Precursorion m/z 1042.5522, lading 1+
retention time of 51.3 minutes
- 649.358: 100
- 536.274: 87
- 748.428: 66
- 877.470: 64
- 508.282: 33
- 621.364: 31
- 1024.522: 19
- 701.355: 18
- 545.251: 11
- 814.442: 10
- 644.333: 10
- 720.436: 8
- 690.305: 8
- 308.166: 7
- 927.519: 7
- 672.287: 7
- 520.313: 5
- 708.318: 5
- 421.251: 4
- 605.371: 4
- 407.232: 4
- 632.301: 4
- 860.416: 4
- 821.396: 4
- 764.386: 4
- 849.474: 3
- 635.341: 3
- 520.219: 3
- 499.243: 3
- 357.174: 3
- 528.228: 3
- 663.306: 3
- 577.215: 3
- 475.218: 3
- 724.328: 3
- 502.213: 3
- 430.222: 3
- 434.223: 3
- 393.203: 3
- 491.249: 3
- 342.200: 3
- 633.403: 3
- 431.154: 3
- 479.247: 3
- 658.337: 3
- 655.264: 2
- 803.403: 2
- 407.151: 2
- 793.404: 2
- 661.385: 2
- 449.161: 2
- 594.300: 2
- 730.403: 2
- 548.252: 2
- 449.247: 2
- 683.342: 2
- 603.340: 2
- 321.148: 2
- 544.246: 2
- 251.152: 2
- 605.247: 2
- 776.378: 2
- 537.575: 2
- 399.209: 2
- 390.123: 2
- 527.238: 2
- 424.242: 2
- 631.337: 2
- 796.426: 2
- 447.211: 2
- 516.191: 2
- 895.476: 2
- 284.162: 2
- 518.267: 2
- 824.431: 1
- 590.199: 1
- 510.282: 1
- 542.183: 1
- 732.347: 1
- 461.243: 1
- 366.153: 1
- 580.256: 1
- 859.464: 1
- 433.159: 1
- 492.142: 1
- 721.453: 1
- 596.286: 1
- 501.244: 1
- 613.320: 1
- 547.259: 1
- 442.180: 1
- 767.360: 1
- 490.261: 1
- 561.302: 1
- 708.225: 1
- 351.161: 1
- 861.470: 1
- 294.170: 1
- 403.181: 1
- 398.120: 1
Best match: DLIGHIVEF
Chance of being right: 0.99
Elemental formula: C49H75N11O14
Theoretical neutral mass: 1041.5495 Da
Mass error: -4.4 ppm
Intensity explained: 72%
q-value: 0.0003
Source protein: Pumilio homolog 2 (PUM2, Q8TB72)
Protein positions: 726-734
Precursor neutral mass: 1041.545 Da
Order not shown by the fragments: none
Marked peaks:
| m/z | ion |
|---|---|
| 649.358 | b6 |
| 536.274 | b5 |
| 748.428 | b7 |
| 877.470 | b8 |
| 508.282 | a5 |
| 621.364 | a6 |
| 1024.522 | precursor-H2O |
| 701.355 | y6 |
| 814.442 | y7 |
| 644.333 | y5 |
| 720.436 | a7 |
| 308.166 | internal-IGH |
| 927.519 | y8 |
| 421.251 | internal-LIGH |
| 407.232 | internal-GHIV |
| 849.474 | a8 |
| 342.200 | b3 |
| 683.342 | y6-H2O |
| 251.152 | internal-HI |
| 796.426 | y7-H2O |
| 518.267 | b5-H2O |
| 859.464 | b8-H2O |
Looks chimeric with: STIQDYLGF (1+), giving b4 430.222, y4 499.243, b5 545.251, b6 708.318, b7 821.396

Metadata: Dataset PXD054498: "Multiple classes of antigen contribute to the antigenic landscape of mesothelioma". Organism(s): Homo sapiens. Recorded for this sample: material: pleural effusion cells; clinical group: epithelioid malignant pleural mesothelioma; extract: HLA class I peptides (W6/32 immunoprecipitation). No protease step here; the peptides were measured undigested. For these measurements the instrument was Bruker Daltonics timsTOF series.